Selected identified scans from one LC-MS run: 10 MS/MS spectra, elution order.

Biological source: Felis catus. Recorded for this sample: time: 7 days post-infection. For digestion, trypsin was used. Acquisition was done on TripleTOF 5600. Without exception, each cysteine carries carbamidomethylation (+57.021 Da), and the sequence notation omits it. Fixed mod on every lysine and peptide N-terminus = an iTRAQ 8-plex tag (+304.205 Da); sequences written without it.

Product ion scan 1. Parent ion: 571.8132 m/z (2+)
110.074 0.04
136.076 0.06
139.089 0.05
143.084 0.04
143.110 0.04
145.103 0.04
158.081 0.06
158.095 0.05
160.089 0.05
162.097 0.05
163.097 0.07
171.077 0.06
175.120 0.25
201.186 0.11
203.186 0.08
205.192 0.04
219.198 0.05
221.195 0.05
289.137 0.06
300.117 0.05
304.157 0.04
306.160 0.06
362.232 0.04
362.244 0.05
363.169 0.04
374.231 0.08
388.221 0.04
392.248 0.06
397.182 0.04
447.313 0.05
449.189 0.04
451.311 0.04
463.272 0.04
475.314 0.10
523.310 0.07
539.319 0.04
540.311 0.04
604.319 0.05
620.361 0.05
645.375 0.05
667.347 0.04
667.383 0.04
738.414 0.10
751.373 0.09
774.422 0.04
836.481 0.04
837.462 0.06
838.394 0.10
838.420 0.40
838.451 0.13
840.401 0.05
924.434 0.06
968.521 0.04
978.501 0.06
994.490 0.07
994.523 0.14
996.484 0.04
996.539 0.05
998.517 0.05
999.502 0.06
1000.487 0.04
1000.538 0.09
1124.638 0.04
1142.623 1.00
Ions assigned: 175.120 (y1), 306.160 (y2), 604.319 (y5), 392.248 (b1), 539.319 (b2), 667.383 (b3), 738.414 (b4), 837.462 (b5), 968.521 (b6), 158.095 (y1-NH3), 289.137 (y2-NH3)
Proposed sequence: SFQAVMR
Conf.: secure
Precursor mass error: -8.9 ppm
Bonds covered: 6 of 6
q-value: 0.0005
Observed mass: 1141.612 Da
Order not shown by the fragments: none

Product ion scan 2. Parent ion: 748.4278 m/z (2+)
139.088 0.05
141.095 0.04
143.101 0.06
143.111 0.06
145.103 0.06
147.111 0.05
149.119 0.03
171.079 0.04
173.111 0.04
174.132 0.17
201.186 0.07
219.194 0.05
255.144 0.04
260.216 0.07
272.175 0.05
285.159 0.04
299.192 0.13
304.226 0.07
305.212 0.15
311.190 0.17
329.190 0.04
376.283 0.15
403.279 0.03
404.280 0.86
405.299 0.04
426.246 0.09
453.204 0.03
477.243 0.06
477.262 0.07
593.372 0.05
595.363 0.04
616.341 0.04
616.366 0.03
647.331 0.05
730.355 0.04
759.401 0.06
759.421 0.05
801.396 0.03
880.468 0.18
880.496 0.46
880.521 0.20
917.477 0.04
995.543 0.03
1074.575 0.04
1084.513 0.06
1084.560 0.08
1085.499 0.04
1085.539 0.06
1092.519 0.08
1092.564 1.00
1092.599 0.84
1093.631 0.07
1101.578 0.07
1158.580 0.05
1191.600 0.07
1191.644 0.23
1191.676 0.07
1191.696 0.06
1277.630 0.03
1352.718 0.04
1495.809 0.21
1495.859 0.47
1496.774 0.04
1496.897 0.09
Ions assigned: 272.175 (y2), 880.496 (y9), 995.543 (y10), 1092.564 (y11), 404.280 (b1), 616.366 (b3), 255.144 (y2-NH3), 1074.575 (y11-H2O), 376.283 (a1), 1495.859 (parent), 305.212 (cleaved tag)
Proposed sequence: VPDGPLQAAAPR
Conf.: probable
Precursor mass error: -3.4 ppm
Bonds covered: 4 of 11
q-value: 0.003
Observed mass: 1494.841 Da
Order not shown by the fragments: G4-A10, P11-R12

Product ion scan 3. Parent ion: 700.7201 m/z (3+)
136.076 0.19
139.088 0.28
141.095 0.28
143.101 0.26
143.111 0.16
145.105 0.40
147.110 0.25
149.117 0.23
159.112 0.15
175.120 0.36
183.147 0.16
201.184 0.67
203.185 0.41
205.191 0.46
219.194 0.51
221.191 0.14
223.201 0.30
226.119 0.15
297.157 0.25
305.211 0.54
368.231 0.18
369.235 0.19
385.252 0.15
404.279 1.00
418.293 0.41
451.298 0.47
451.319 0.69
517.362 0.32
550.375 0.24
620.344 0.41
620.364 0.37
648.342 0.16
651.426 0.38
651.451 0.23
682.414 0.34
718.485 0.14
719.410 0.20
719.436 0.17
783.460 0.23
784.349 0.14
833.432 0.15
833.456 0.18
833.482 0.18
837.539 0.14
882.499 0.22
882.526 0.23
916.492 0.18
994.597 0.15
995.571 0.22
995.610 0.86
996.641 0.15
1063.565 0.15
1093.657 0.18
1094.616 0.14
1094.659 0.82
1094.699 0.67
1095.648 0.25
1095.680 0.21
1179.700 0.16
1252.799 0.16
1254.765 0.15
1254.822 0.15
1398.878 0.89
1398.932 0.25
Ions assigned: 451.319 (y1), 651.426 (y3), 837.539 (y5), 418.293 (b1), 620.364 (b3), 719.436 (b4), 833.456 (b5), 1063.565 (b7), 833.432 (y13-NH3(2+)), 916.492 (b6-H2O), 305.211 (cleaved tag)
Proposed sequence: LSDVNTEEASVTVK
Conf.: probable
Precursor mass error: -8.9 ppm
Bonds covered: 8 of 13
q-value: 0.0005
Observed mass: 2099.138 Da
Order not shown by the fragments: S2-D3, T6-E7, E8-A9, S10-V11, T12-V13

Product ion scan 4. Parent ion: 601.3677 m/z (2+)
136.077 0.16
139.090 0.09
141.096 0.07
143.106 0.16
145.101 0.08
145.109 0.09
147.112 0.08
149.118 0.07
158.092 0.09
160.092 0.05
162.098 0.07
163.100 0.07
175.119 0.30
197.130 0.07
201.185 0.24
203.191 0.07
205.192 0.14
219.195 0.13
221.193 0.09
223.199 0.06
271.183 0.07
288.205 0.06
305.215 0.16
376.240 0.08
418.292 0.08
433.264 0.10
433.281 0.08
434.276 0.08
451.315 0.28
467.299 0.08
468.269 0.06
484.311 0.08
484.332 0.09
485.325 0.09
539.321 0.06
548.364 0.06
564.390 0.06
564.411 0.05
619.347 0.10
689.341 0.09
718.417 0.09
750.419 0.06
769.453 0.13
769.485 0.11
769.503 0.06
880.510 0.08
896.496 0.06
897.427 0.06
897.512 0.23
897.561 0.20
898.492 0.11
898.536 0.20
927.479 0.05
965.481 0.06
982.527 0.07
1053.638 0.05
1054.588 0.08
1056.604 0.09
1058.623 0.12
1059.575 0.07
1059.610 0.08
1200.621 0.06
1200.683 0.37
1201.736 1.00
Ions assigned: 175.119 (y1), 288.205 (y2), 484.332 (y4), 769.485 (y6), 433.264 (b1), 619.347 (b2), 718.417 (b3), 158.092 (y1-NH3), 467.299 (y4-NH3), 897.512 (b5-NH3), 1201.736 (parent), 305.215 (cleaved tag)
Proposed sequence: QWVPVLR
Conf.: probable
Precursor mass error: -6.4 ppm
Bonds covered: 5 of 6
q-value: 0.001
Observed mass: 1200.721 Da
Order not shown by the fragments: P4-V5

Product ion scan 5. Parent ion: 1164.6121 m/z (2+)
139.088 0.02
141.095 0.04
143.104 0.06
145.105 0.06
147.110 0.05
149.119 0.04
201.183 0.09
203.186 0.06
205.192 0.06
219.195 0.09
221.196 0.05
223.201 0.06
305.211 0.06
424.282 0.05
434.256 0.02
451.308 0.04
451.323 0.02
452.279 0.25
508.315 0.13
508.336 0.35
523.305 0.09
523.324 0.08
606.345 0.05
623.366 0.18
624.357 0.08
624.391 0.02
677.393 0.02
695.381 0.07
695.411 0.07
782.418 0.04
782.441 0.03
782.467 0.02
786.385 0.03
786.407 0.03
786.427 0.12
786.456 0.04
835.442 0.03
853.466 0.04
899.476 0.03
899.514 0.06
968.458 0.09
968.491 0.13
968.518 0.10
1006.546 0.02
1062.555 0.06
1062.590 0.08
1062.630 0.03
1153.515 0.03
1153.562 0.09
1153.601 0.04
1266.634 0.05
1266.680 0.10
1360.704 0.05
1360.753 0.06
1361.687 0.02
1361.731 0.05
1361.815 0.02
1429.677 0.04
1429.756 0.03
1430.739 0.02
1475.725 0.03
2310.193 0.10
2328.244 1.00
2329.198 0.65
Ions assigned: 451.323 (y1), 508.336 (y2), 623.366 (y3), 786.427 (y4), 899.514 (y5), 1062.590 (y6), 1360.753 (y9), 452.279 (b1), 523.324 (b2), 624.357 (b3), 695.411 (b4), 782.441 (b5), 853.466 (b6), 968.491 (b7), 1153.562 (b9), 1266.680 (b10), 606.345 (b3-H2O), 677.393 (b4-H2O), 424.282 (a1), 2328.244 (parent), 305.211 (cleaved tag)
Proposed sequence: FATASADGQIYIYDGK
Conf.: secure
Precursor mass error: -7.0 ppm
Bonds covered: 14 of 15
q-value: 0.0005
Observed mass: 2327.210 Da
Order not shown by the fragments: G8-Q9

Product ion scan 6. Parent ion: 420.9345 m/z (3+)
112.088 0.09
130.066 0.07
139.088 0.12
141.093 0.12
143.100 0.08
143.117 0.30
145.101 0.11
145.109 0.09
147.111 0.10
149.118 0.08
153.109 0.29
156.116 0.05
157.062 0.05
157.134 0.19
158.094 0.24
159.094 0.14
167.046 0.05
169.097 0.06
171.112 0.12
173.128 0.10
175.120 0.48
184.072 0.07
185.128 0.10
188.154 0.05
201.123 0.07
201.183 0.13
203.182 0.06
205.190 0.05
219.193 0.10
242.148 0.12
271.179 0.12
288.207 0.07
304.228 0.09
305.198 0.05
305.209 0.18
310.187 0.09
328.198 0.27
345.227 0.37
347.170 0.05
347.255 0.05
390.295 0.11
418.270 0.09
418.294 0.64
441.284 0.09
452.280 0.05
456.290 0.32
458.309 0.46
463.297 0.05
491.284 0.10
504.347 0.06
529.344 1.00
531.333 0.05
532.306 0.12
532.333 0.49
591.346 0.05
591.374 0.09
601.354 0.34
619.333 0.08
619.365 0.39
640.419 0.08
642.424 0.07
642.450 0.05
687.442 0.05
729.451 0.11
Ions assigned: 175.120 (y1), 288.207 (y2), 345.227 (y3), 458.309 (y4), 529.344 (y5), 642.424 (y6), 729.451 (y7), 418.294 (b1), 532.333 (b2), 619.365 (b3), 158.094 (y1-NH3), 271.179 (y2-NH3), 328.198 (y3-NH3), 441.284 (y4-NH3), 601.354 (b3-H2O), 390.295 (a1), 504.347 (a2), 591.374 (a3), 143.117 (int. IG-CO), 157.134 (int. LA-CO), 171.112 (int. IG), 173.128 (int. SL-CO), 185.128 (int. LA), 201.123 (int. SL), 242.148 (int. AIG), 112.088 (imm R-NH3), 305.209 (cleaved tag)
Proposed sequence: LNSLAIGLR
Conf.: secure
Precursor mass error: -4.1 ppm
Bonds covered: 8 of 8
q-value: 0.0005
Observed mass: 1259.782 Da
Order not shown by the fragments: none

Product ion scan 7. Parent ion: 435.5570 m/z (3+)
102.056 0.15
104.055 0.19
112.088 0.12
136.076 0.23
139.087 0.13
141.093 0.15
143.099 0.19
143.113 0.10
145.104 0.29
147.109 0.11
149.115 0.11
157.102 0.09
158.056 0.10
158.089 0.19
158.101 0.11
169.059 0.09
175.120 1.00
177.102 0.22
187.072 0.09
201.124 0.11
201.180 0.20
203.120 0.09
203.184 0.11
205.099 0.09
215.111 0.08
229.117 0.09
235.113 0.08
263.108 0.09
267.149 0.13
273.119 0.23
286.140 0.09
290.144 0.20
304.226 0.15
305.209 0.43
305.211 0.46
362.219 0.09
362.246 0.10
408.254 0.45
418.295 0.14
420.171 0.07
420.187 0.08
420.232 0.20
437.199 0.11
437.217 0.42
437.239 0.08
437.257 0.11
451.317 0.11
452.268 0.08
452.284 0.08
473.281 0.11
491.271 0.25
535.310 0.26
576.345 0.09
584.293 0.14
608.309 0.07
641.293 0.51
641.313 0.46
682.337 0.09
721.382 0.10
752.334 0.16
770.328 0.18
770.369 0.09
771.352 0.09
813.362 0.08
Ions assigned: 175.120 (y1), 290.144 (y2), 437.217 (y3), 584.293 (y4), 641.313 (y5), 721.382 (b4), 273.119 (y2-NH3), 420.187 (y3-NH3), 752.334 (y6-H2O), 408.254 (a1), 286.140 (int. VEG), 102.056 (imm E), 104.055 (imm M), 112.088 (imm R-NH3)
Proposed sequence: MVEGFFDR
Conf.: secure
Precursor mass error: -3.5 ppm
Bonds covered: 5 of 7
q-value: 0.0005
Observed mass: 1303.649 Da
Order not shown by the fragments: M1-E3

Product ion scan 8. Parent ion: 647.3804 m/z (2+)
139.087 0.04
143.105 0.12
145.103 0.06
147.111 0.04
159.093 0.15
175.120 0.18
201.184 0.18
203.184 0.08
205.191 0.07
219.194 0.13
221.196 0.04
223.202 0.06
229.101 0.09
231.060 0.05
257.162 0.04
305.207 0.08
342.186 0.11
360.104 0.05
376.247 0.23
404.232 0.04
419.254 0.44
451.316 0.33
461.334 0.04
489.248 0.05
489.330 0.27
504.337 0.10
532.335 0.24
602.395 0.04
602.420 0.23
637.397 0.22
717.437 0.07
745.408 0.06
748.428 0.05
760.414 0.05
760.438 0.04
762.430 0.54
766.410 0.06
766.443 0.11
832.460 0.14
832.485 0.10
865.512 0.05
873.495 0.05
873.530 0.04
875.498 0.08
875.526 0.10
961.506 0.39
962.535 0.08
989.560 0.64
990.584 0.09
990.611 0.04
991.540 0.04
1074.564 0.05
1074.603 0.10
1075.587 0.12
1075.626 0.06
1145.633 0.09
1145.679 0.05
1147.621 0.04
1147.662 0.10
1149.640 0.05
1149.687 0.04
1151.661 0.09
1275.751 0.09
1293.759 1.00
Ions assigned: 175.120 (y1), 762.430 (y6), 875.526 (y7), 419.254 (b1), 532.335 (b2), 760.438 (b4), 873.530 (b5), 257.162 (y2-NH3), 404.232 (y3-NH3), 745.408 (y6-NH3), 504.337 (a2), 342.186 (int. IPM)
Proposed sequence: NIPMLFVR
Conf.: secure
Precursor mass error: -9.2 ppm
Bonds covered: 5 of 7
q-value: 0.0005
Observed mass: 1292.746 Da
Order not shown by the fragments: P3-M4, F6-V7

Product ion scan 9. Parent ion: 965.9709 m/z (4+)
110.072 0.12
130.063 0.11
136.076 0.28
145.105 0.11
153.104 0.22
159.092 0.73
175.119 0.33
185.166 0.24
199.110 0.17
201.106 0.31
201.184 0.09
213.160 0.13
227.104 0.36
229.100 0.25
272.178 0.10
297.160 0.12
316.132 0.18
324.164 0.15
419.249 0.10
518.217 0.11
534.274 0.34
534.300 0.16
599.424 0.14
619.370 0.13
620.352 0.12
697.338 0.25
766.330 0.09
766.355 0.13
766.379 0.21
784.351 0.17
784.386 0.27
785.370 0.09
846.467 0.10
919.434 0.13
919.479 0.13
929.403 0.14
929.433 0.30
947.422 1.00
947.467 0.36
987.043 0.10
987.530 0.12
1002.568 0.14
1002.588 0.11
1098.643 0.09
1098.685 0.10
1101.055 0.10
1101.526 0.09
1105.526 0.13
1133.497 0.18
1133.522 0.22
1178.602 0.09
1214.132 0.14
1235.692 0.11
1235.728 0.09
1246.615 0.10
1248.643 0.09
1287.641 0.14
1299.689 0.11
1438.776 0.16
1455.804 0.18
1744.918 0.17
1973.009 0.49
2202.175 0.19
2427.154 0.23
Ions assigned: 175.119 (y1), 1002.588 (y8), 1455.804 (y13), 1744.918 (y16), 1973.009 (y18), 1101.055 (y20(2+)), 2427.154 (y22), 419.249 (b1), 534.274 (b2), 697.338 (b3), 784.386 (b4), 1133.522 (b6), 1246.615 (b7), 1438.776 (y13-NH3), 766.379 (b4-H2O), 929.433 (b5-H2O), 1105.526 (a6), 316.132 (int. PMS), 136.076 (imm Y), 159.092 (imm W)
Proposed sequence: NDYSYWLSTPEPMPMSMAPIAGDNIRPFISR
Conf.: probable
Precursor mass error: -3.5 ppm
Bonds covered: 13 of 30
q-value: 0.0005
Observed mass: 3859.854 Da
Order not shown by the fragments: Y5-W6, S8-T9, P10-E11, P12-M13, P14-M15, S16-A18, P19-D23, N24-S30

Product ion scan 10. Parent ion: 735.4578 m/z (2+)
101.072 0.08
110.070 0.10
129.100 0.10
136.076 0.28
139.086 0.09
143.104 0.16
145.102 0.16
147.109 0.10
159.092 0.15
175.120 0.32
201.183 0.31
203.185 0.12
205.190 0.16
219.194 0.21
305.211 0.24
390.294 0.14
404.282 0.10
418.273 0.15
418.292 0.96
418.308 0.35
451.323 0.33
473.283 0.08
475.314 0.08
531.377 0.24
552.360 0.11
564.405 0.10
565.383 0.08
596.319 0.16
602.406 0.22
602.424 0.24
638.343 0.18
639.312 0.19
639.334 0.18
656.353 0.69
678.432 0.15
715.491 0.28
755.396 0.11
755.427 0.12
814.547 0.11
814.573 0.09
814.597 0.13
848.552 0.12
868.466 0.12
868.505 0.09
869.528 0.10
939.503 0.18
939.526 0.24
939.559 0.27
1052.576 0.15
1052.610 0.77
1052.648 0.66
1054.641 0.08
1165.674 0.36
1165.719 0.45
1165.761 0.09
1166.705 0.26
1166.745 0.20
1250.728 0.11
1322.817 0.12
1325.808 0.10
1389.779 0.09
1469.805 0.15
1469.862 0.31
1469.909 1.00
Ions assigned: 175.120 (y1), 656.353 (y5), 755.427 (y6), 868.505 (y7), 939.526 (y8), 1052.610 (y9), 418.292 (b1), 531.377 (b2), 602.424 (b3), 715.491 (b4), 814.573 (b5), 638.343 (y5-H2O), 639.334 (y5-NH3), 390.294 (a1), 1469.909 (parent), 159.092 (imm W), 305.211 (cleaved tag)
Proposed sequence: ILALVPPWTR
Conf.: secure
Precursor mass error: -4.2 ppm
Bonds covered: 6 of 9
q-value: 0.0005
Observed mass: 1468.901 Da
Order not shown by the fragments: P6-T9